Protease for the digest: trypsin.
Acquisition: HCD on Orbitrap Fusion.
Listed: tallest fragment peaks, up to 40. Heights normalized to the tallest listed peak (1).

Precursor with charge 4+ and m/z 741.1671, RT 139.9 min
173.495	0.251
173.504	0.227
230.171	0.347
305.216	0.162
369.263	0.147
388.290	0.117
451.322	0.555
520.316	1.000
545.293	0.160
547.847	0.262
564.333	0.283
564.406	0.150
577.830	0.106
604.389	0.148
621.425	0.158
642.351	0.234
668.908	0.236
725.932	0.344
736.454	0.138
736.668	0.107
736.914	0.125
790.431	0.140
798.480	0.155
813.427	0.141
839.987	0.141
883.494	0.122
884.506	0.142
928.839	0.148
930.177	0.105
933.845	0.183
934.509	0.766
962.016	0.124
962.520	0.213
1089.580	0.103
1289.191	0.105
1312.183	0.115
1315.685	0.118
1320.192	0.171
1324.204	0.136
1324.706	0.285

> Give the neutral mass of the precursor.
2960.639 Da [(m/z − 1.00728) × 4].

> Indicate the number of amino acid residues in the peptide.
It has 18 residues.

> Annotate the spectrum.
305.216 is intact tag, 369.263 is b1^2, 451.322 is y1, 520.316 is y6^2, 547.847 is b5^2, 564.406 is y2, 577.830 is y7^2, 604.389 is b6^2, 621.425 is y3, 642.351 is y8^2, 668.908 is b7^2, 725.932 is b8^2, 736.454 is y4, 736.668 is parent-18^4, 736.914 is parent-17^4, 813.427 is y11^2, 839.987 is b10^2, 962.016 is b12^2, 962.520 is b12^2 M+1

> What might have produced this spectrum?
[TMTpro]-K[TMTpro]AGTQIENIDEDFRDGLK[TMTpro]
Certainty: 0.99
Runners-up: n/a

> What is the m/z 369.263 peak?
The signal at m/z 369.263 is annotated b1^2: the first residue (K), charge 2+.

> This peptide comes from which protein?
Alpha-actinin-4 (Actn4, P57780), residues 67 to 84.